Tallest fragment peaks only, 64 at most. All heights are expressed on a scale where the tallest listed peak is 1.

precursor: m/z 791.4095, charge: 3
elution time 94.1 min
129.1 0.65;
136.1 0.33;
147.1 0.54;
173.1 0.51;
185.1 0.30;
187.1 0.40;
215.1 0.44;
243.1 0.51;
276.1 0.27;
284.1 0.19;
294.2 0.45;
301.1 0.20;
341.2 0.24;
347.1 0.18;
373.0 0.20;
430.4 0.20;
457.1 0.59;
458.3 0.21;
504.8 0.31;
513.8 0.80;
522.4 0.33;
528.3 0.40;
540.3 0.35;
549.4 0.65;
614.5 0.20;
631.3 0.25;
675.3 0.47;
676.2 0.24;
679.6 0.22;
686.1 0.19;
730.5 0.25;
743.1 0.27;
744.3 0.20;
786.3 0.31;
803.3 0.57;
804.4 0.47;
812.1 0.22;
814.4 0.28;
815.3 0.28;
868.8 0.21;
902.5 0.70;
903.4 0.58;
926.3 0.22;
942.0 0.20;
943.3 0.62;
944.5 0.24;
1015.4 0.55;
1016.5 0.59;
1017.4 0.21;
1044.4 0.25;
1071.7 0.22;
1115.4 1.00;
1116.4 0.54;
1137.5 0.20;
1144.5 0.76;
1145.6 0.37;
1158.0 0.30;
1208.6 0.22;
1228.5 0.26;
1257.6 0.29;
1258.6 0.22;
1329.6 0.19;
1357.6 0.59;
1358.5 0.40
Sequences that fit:
- TIERQDAETALELVQFAYFK [high, 99%]
Formula: C108H166N26O34 | Precursor mass error: +0.3 ppm | Bond coverage: 14 of 19 | Stretches of unproven order: T1-I2, E3-A7
Fragment ions:
129.1 0.65 [?];
136.1 0.33 [imm Y];
147.1 0.54 [y1];
173.1 0.51 [?];
185.1 0.30 [?];
187.1 0.40 [a2];
215.1 0.44 [b2];
243.1 0.51 [?];
276.1 0.27 [y2-18];
284.1 0.19 [?];
294.2 0.45 [y2];
301.1 0.20 [?];
341.2 0.24 [?];
347.1 0.18 [?];
373.0 0.20 [?];
430.4 0.20 [?];
457.1 0.59 [y3];
458.3 0.21 [y3 13C];
504.8 0.31 [?];
513.8 0.80 [?];
522.4 0.33 [?];
528.3 0.40 [y4];
540.3 0.35 [?];
549.4 0.65 [b10-18^2];
614.5 0.20 [b11^2];
631.3 0.25 [?];
675.3 0.47 [y5];
676.2 0.24 [y5 13C];
679.6 0.22 [b12^2];
686.1 0.19 [?];
730.5 0.25 [?];
743.1 0.27 [?];
744.3 0.20 [?];
786.3 0.31 [?];
803.3 0.57 [y6];
804.4 0.47 [?];
812.1 0.22 [?];
814.4 0.28 [b7];
815.3 0.28 [?];
868.8 0.21 [?];
902.5 0.70 [y7];
903.4 0.58 [?];
926.3 0.22 [b8-17];
942.0 0.20 [?];
943.3 0.62 [b8];
944.5 0.24 [b8 13C];
1015.4 0.55 [y8];
1016.5 0.59 [?];
1017.4 0.21 [?];
1044.4 0.25 [b9];
1071.7 0.22 [?];
1115.4 1.00 [b10];
1116.4 0.54 [b10 13C];
1137.5 0.20 [?];
1144.5 0.76 [y9];
1145.6 0.37 [y9 13C];
1158.0 0.30 [?];
1208.6 0.22 [?];
1228.5 0.26 [b11];
1257.6 0.29 [y10];
1258.6 0.22 [y10 13C];
1329.6 0.19 [?];
1357.6 0.59 [b12];
1358.5 0.40 [b12 13C]

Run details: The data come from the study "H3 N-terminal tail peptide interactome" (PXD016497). Source organism: Xenopus laevis. Sample details: material: egg extract; extract: biotinylated H3.3 N-terminal tail peptide pull-down, streptavidin beads. Peptides were generated by digestion with trypsin. Fragmentation: HCD; instrument: Orbitrap Fusion. Expect fragment mass errors of up to 0.5 m/z.